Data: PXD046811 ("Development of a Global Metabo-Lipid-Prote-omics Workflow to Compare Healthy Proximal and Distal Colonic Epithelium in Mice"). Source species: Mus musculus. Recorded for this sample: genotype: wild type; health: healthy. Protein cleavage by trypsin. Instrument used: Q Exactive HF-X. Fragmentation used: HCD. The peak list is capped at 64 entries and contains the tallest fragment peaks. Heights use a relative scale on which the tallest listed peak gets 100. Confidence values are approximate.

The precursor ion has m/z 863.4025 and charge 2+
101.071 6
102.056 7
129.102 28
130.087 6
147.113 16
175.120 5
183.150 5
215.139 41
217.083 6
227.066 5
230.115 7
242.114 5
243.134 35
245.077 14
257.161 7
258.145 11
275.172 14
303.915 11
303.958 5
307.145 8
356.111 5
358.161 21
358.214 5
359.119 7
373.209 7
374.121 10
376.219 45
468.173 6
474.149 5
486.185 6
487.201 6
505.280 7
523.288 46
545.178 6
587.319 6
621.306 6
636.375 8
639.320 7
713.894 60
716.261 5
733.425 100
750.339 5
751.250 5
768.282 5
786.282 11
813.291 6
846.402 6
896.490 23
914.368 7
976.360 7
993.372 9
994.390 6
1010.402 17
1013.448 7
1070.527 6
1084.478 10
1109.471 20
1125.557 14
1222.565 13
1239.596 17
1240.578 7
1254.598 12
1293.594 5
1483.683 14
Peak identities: 101.071: immonium Q, 102.056: immonium E, 129.102: y_1-18, 130.087: y_1-17, 147.113: y_1, 215.139: a_2, 217.083: int(ED-28), 227.066: int(ED-18), 230.115: int(TQ), 243.134: b_2, 245.077: int(ED), 257.161: y_2-18, 258.145: y_2-17, 275.172: y_2, 356.111: int(EDE-18), 358.161: b_3, 358.214: int(PIF), 359.119: int(DEN), 374.121: int(EDE), 376.219: y_3, 474.149: int(DEND), 487.201: b_4, 505.280: y_4-18, 523.288: y_4, 587.319: int(PIFTQ), 636.375: y_5, 733.425: y_6, 813.291: b_7-17, 896.490: y_7, 976.360: b_8-17, 993.372: b_8, 1125.557: y_9, 1222.565: y_10-17, 1239.596: y_10, 1483.683: y_12
Possible peptides:
1. IEDENDNYPIFTQK (99%)
Calculated mass: 1724.7893 Da | Error: +0.6 ppm | Bonds covered: 11 of 13 | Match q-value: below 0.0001 | From protein: Desmocollin-2 (Dsc2, P55292) | Protein's organism: Mus musculus | Order taken from the database: I1-E2, D6-N7
Probable co-eluting peptide: TTGLVGLAVC(+57.02)DTPHER (2+, m/z 863.44): 175.120: y_1, 373.209: b_4, 639.320: y_5, 1013.448: y_8, 1084.478: y_9, 1254.598: y_11